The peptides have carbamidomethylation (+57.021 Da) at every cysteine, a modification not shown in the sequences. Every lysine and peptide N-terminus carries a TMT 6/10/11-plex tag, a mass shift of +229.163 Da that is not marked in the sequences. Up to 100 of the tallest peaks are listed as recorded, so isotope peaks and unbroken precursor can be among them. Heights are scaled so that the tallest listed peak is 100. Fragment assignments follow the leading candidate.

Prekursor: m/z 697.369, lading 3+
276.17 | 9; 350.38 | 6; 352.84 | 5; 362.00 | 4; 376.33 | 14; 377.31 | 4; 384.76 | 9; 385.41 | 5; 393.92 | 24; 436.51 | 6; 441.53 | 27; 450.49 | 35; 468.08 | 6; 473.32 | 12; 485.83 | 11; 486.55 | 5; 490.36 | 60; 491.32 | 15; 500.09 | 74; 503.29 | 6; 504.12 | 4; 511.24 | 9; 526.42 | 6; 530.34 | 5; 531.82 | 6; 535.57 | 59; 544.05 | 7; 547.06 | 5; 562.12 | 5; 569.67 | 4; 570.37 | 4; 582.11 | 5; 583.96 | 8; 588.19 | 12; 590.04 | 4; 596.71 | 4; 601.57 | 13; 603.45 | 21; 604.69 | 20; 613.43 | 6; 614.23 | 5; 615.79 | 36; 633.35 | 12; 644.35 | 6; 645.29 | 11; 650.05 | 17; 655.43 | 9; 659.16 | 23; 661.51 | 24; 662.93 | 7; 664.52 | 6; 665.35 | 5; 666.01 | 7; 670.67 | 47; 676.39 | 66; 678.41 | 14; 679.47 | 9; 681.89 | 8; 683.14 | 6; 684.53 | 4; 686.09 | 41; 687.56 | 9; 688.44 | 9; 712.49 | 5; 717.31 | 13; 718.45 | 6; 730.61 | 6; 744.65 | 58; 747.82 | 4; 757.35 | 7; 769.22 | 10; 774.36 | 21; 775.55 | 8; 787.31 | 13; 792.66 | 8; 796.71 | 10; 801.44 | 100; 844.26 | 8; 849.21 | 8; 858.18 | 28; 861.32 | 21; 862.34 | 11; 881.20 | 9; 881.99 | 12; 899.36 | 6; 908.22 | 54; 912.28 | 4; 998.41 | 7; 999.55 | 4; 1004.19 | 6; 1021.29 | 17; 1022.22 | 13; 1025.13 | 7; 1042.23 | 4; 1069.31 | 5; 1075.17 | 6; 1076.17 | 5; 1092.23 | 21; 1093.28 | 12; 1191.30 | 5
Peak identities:
- 376.33: y1
- 490.36: y2
- 603.45: y3
- 717.31: y4
- 774.36: y5
- 861.32: y6
- 1021.29: y7
- 511.24: y7^2+
- 562.12: b3
- 899.36: b6
- 450.49: b6^2+
- 998.41: b7
- 500.09: b7^2+
- 1069.31: b8
- 535.57: b8^2+
- 615.79: b9^2+
- 659.16: b10^2+
- 744.65: b12^2+
- 858.18: b14^2+
- 757.35: y5-NH3
- 769.22: b5-NH3
- 678.41: b11-H2O^2+
- 687.56: b11^2+ or y11-H2O^2+
- 377.31: y1 isotope
- 491.32: y2 isotope
- 718.45: y4 isotope
- 775.55: y5 isotope
- 862.34: y6 isotope
- 999.55: b7 isotope
- 1022.22: y7 isotope
Possible identities:
* M[Oxidation]GQHSLVACSGNLNK | confident
Backbone bonds with an ion: 10 of 14
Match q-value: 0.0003
Protein: Poly [ADP-ribose] polymerase 2 (PARP2, Q9UGN5)
Protein's organism: Homo sapiens
Residues the ladder does not order: M1-Q3, H4-L6

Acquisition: The sample originates from Homo sapiens. The study tests whether modulating Wnt signalling (WNT3A, WNT4, WNT5A, WNT5B, WNT5A plus WNT5B, or the tankyrase inhibitor G007-LK) helps hiPSC-derived stage 7 insulin-producing cells mature toward adult human islets. Cells from three hiPSC lines at stages S6, S7 day 7, S7 day 14 and Wnt-modulated S7 cells, together with pooled adult human islets, were compared by TMT 11-plex global proteomics. Each LC-MS run is one basic-pH fraction of a multiplexed pool, so each run holds all conditions. Experimental condition: run type: fraction series; material: hiPSC-derived pancreatic endocrine cells and adult pancreatic islets (mixed in TMT pool); extract: basic pH reversed-phase peptide fraction. The protease here was trypsin. Mass spectrometer: Orbitrap Fusion. Fragmentation method: CID. Fragment tolerance: 0.5 m/z.